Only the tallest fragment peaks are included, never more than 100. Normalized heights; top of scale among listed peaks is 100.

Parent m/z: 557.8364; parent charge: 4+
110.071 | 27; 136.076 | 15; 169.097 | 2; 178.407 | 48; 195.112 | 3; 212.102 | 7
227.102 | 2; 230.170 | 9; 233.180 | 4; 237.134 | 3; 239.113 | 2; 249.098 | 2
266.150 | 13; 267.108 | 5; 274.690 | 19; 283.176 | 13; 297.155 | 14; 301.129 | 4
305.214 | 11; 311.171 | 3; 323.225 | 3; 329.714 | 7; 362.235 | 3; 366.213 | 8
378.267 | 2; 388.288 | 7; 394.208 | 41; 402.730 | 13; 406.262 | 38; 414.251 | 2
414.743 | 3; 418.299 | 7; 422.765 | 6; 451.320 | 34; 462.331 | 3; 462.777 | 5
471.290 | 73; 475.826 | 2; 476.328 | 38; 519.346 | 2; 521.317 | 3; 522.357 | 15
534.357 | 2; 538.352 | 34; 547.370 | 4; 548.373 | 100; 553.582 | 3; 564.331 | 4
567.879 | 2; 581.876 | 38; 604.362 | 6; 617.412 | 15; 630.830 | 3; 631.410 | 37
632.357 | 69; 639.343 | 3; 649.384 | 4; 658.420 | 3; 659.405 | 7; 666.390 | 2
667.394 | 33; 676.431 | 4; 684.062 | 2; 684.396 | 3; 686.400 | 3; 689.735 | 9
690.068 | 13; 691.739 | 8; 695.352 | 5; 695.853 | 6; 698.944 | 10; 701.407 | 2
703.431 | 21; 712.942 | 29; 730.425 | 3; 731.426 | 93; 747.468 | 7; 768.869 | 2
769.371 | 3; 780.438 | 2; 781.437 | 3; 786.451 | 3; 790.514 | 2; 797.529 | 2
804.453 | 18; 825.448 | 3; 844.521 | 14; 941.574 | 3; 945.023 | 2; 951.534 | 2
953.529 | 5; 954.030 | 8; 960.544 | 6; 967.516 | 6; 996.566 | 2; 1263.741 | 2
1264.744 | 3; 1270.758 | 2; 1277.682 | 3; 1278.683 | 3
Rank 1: [TMTpro]-ITK[TMTpro]PNVYHESK[TMTpro]
Posterior probability: 99%
Modified residues: a TMTpro tag on the N-terminus, a TMTpro tag on K3 and a TMTpro tag on K11
Chemical formula: C83[13C]21H169N19[15N]6O27
Calculated mass: 2227.3146 Da
Mass error: +0.8 ppm
Explained intensity: 31%
Bond coverage: 9 of 10
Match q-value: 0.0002
Protein match: Double-stranded RNA-specific editase 1 (ADARB1, P78563)
Neutral mass: 2227.316 Da
Order taken from the database: P4-N5
Identified fragments:
- 451.320: y1+
- 538.352: y2+
- 667.394: y3+
- 804.453: y4+
- 402.730: y4++
- 967.516: y5+
- 1277.682: y8+
- 639.343: y8++
- 418.299: b1+
- 519.346: b2+
- 476.328: b3++
- 581.876: b5++
- 631.410: b6++
- 712.942: b7++
- 521.317: b8+++
- 564.331: b9+++
- 649.384: y3-H2O+
- 630.830: y8-NH3++
- 553.582: precursor-NH3++++
- 311.171: int(PNV)
- 110.071: imm(H)
- 136.076: imm(Y)
- 305.214: tag ion
- 1278.683: y8+ isotope

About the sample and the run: The sample was sourced from Homo sapiens. The study tests whether degrading MDM2 (KTX-049, KT-253) activates p53 more potently than inhibiting it (DS-3032) in Merkel cell carcinoma. In this dataset, virus-positive MCC cell lines MKL-1 and WaGa were treated in triplicate with DMSO, KTX-049 or DS-3032 for 1 or 24 h. Their proteomes were profiled by TMT multiplexing, with each run being one fraction of a cell-line plex. Proteins were subjected to digestion with trypsin. Fragment spectra were generated by HCD and measured on Orbitrap Fusion Lumos.